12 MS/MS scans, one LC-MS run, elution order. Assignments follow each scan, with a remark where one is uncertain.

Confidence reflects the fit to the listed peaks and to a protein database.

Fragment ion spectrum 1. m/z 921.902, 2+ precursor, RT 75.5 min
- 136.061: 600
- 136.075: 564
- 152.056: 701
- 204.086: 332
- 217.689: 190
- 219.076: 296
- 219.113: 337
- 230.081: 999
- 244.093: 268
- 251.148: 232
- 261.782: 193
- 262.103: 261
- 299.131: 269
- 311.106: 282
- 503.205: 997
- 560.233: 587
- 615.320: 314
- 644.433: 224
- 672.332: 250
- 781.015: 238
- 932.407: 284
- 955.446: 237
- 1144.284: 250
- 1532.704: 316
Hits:
* YM[Oxidation]TEGAGKGPGFAGPGSQD | 0.90
Molecular formula: C78H115N21O29S
Cleavages seen: 5 of 18
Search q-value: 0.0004
Peak assignments:
136.075 → imm(Y)
244.093 → y2-H2O
262.103 → y2
311.106 → b2
503.205 → y5
560.233 → y6
932.407 → y10
1532.704 → y17

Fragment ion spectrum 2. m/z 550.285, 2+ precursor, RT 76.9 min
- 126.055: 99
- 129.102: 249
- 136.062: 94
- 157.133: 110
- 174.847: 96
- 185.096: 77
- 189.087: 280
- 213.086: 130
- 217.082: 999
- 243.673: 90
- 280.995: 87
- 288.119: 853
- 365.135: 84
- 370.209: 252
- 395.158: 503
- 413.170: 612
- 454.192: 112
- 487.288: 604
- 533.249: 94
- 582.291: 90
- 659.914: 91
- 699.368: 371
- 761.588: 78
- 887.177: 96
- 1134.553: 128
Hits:
* SEAIPDPSGKV | 0.85
Molecular formula: C47H78N12O18
Cleavages seen: 4 of 10
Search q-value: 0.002
Peak assignments:
189.087 → a2
213.086 → internal-PD
217.082 → b2
288.119 → b3
370.209 → internal-PSGK
454.192 → internal-PDPSG
487.288 → y5
582.291 → internal-PDPSGK
699.368 → y7

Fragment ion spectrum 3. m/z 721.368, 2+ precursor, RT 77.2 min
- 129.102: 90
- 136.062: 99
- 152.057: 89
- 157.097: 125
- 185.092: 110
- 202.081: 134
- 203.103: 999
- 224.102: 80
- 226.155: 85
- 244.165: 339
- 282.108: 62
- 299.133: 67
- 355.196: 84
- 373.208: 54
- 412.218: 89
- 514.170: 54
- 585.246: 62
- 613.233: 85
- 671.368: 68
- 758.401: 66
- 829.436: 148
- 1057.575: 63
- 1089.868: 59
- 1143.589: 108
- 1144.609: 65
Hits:
* SNPSGGLASGGLAEPK | 0.90
Molecular formula: C60H100N18O23
Cleavages seen: 7 of 15
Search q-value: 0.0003
Peak assignments:
129.102 → y1-H2O
202.081 → b2
226.155 → y2-H2O
244.165 → y2
282.108 → b3-NH3
299.133 → b3
355.196 → y3-H2O
373.208 → y3
412.218 → internal-PSGGL
671.368 → y7
758.401 → y8
829.436 → y9
1143.589 → y13

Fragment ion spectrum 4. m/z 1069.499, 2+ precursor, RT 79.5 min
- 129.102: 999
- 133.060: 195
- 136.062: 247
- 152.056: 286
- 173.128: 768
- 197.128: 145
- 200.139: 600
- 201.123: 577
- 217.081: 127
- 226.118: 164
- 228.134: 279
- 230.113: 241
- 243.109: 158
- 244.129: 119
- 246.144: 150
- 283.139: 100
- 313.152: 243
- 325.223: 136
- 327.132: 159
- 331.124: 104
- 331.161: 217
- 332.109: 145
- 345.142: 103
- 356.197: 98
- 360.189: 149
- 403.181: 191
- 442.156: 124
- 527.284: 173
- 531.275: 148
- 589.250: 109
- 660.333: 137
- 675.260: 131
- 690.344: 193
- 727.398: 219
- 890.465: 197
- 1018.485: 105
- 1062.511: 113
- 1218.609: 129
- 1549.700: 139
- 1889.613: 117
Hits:
* TVSDKPVYGDGVTDDTQNIN | 0.99
Molecular formula: C89H140N24O37
Cleavages seen: 12 of 19
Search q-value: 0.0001
Peak assignments:
133.060 → y1
173.128 → a2
201.123 → b2
228.134 → y2-H2O
246.144 → y2
313.152 → internal-SDK-H2O
325.223 → internal-KPV
327.132 → internal-DTQ-H2O
331.161 → internal-SDK
332.109 → internal-TDD
345.142 → internal-DTQ
360.189 → y3
403.181 → b4
531.275 → b5
660.333 → b13^2+
727.398 → b7
890.465 → b8
1062.511 → b10
1218.609 → b12
1549.700 → b15

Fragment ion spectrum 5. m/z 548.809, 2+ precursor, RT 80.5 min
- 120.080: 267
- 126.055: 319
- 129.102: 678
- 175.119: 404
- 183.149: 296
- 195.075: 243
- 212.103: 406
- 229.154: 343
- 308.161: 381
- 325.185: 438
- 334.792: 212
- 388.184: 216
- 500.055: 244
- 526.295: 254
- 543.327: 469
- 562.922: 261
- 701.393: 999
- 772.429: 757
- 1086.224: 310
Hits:
* NPLASAPGTIR | 0.99
Molecular formula: C47H81N15O15
Cleavages seen: 5 of 10
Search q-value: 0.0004
Peak assignments:
175.119 → y1
195.075 → b2-NH3
212.103 → b2
308.161 → b3-NH3
325.185 → b3
526.295 → y5-NH3
543.327 → y5
701.393 → y7
772.429 → y8

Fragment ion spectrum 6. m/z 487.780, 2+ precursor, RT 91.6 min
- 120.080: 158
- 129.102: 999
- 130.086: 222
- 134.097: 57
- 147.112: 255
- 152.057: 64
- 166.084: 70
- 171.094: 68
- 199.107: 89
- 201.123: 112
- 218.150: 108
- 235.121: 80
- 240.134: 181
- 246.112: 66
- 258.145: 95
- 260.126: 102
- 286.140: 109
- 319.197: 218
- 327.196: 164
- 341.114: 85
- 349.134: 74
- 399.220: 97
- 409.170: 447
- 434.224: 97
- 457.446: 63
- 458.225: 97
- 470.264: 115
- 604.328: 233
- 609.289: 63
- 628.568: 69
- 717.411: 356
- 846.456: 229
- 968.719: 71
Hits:
* KEIGLDTAK | 0.99
Molecular formula: C42H75N11O15
Cleavages seen: 7 of 8
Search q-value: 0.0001
Peak assignments:
129.102 → y1-H2O
130.086 → y1-NH3
147.112 → y1
201.123 → y2-NH3
218.150 → y2
240.134 → b2-H2O
258.145 → b2
286.140 → internal-GLD
319.197 → y3
399.220 → internal-IGLD
434.224 → y4
604.328 → y6
717.411 → y7
846.456 → y8

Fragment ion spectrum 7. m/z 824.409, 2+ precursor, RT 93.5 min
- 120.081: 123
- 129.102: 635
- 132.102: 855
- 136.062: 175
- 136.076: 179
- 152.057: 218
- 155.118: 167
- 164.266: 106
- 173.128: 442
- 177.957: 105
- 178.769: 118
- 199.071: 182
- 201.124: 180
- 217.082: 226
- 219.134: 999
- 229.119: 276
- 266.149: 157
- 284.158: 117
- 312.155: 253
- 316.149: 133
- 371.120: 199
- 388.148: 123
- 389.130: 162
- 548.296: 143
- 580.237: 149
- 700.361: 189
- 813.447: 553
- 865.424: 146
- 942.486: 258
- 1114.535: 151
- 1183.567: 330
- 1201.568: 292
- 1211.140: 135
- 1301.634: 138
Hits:
* KIASENGIEGDSVESL | 0.90
Molecular formula: C68H114N18O29
Cleavages seen: 7 of 15
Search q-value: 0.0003
Peak assignments:
132.102 → y1
199.071 → internal-SE-H2O
201.124 → y2-H2O
217.082 → internal-SE
219.134 → y2
229.119 → internal-VE
316.149 → internal-SVE
388.148 → internal-SENG
389.130 → internal-EGDS
700.361 → b7
813.447 → b8
942.486 → b9
1114.535 → b11
1183.567 → b12-H2O
1201.568 → b12

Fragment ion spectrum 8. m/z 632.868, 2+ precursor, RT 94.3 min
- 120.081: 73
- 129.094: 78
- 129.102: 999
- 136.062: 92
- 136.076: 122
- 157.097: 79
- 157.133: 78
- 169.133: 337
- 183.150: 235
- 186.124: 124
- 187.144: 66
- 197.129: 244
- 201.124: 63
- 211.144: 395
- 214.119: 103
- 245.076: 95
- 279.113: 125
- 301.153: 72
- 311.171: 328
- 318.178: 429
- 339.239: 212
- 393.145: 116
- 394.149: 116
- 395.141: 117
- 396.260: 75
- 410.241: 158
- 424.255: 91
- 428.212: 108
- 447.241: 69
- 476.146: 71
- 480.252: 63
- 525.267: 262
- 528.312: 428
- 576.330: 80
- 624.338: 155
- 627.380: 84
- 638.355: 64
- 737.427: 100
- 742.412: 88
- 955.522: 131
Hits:
* IPVNVDVPIKGN | 0.99
Molecular formula: C57H97N15O17
Cleavages seen: 8 of 11
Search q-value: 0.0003
Peak assignments:
183.150 → a2
211.144 → b2
301.153 → y3-NH3
311.171 → internal-PVN
318.178 → y3
339.239 → internal-PIK
396.260 → a4
410.241 → internal-PVNV
424.255 → b4
428.212 → internal-VNVD
525.267 → internal-PVNVD
528.312 → y5
576.330 → y11^2+
624.338 → internal-PVNVDV
627.380 → y6
638.355 → b6
737.427 → b7
742.412 → y7
955.522 → y9

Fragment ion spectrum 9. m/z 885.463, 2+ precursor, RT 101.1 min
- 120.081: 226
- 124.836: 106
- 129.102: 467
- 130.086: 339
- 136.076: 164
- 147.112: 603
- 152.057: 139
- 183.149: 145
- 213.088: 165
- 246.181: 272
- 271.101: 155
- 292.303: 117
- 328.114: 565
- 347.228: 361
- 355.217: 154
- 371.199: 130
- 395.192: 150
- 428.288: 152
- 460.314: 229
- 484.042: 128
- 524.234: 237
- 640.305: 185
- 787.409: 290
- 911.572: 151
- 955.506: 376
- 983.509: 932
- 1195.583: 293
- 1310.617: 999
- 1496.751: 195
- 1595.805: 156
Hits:
* [Formyl]-GNANVRFPVPDDITVK | 0.85
Molecular formula: C78H124N22O25
Cleavages seen: 8 of 15
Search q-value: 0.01
Peak assignments:
120.081 → imm(F)
129.102 → y1-H2O
130.086 → y1-NH3
147.112 → y1
213.088 → internal-PD
246.181 → y2
271.101 → b3
328.114 → internal-PDD
347.228 → y3
460.314 → y4
524.234 → internal-PVPDD
640.305 → b6
787.409 → y7
955.506 → a9
983.509 → b9
1195.583 → b11
1310.617 → b12

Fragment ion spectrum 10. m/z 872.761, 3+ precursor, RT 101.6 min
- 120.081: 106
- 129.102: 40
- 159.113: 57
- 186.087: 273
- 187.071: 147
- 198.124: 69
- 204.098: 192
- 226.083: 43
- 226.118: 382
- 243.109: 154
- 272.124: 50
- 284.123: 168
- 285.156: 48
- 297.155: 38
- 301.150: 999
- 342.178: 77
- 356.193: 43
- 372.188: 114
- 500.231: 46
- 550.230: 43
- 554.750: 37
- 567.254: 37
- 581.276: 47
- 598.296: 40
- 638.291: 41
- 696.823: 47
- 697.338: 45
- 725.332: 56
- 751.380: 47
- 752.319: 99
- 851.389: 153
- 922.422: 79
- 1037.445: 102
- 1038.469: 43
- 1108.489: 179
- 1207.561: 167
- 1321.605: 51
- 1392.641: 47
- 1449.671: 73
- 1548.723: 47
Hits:
* DGVDVEHVADAVNAGVLGNANQVAPQG | 0.99
Molecular formula: C109H174N34O41
Cleavages seen: 14 of 26
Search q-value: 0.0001
Peak assignments:
186.087 → y2-H2O
187.071 → y2-NH3
198.124 → internal-PQ-CO
204.098 → y2
226.118 → internal-PQ
243.109 → internal-NQ
272.124 → b3
284.123 → y3-NH3
285.156 → internal-AVN
297.155 → internal-APQ
301.150 → y3
342.178 → internal-NQV
356.193 → internal-AVNA
372.188 → y4
554.750 → b11^2+
696.823 → b14^2+
725.332 → b15^2+
752.319 → b7
851.389 → b8
922.422 → b9
1037.445 → b10
1108.489 → b11
1207.561 → b12
1321.605 → b13
1392.641 → b14
1449.671 → b15
1548.723 → b16

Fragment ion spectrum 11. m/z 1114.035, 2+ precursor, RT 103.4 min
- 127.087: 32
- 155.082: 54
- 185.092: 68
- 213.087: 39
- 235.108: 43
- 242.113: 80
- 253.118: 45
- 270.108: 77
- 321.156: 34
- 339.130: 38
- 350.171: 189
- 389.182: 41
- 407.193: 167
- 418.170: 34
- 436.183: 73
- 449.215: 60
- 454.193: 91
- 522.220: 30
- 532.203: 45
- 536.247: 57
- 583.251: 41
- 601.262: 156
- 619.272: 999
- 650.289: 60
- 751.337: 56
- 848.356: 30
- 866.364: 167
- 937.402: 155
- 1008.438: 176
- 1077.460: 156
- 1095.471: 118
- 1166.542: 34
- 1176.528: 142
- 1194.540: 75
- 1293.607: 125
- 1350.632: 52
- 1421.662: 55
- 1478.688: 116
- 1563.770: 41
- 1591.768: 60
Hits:
* QVTHSNTDAASVVGAGIPDGPSF | 0.60
Peak assignments:
127.087 → internal-GP-CO
155.082 → internal-GP
185.092 → internal-PS
213.087 → internal-PD
235.108 → y2-H2O
242.113 → internal-GPS
253.118 → y2
270.108 → internal-PDG
350.171 → y3
389.182 → y4-H2O
407.193 → y4
449.215 → b4-NH3
454.193 → internal-PDGPS
522.220 → y5
536.247 → b5-NH3
601.262 → y6-H2O
619.272 → y6
650.289 → b6-NH3
751.337 → b7-NH3
866.364 → b8-NH3
937.402 → b9-NH3
1008.438 → b10-NH3
1095.471 → b11-NH3
1194.540 → b12-NH3
1293.607 → b13-NH3
1350.632 → b14-NH3
1421.662 → b15-NH3
1478.688 → b16-NH3
1591.768 → b17-NH3

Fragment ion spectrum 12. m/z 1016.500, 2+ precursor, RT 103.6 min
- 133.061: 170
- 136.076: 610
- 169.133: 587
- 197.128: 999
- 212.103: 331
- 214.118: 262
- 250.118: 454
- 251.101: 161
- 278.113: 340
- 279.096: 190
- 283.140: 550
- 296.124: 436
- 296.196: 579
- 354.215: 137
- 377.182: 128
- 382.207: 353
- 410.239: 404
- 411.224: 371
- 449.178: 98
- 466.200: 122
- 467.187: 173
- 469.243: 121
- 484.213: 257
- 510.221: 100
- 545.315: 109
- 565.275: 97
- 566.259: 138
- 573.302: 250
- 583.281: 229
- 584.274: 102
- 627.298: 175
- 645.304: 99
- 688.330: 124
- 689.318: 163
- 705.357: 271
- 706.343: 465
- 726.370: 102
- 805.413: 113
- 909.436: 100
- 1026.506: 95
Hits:
* SNPNAVSLEDTVVPVVN[Deamidated]YN | 0.90
Molecular formula: C88H138N22O33
Cleavages seen: 7 of 18
Peak assignments:
133.061 → y1
136.076 → imm(Y)
278.113 → y2-H2O
279.096 → y2-NH3
283.140 → internal-PNA
296.124 → y2
296.196 → internal-VVP
382.207 → internal-PNAV
411.224 → internal-PVVN[Deamidated]
466.200 → b5-H2O
467.187 → b5-NH3
469.243 → internal-PNAVS
484.213 → b5
510.221 → y4
565.275 → b6-H2O
566.259 → b6-NH3
583.281 → b6
689.318 → y6-NH3
706.343 → y6
805.413 → y7

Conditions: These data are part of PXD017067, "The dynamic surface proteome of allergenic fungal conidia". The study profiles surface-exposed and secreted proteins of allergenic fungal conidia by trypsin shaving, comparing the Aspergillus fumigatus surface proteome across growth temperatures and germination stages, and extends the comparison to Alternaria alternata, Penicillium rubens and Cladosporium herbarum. Proteins were proteolysed with trypsin. MS/MS acquired on Q Exactive.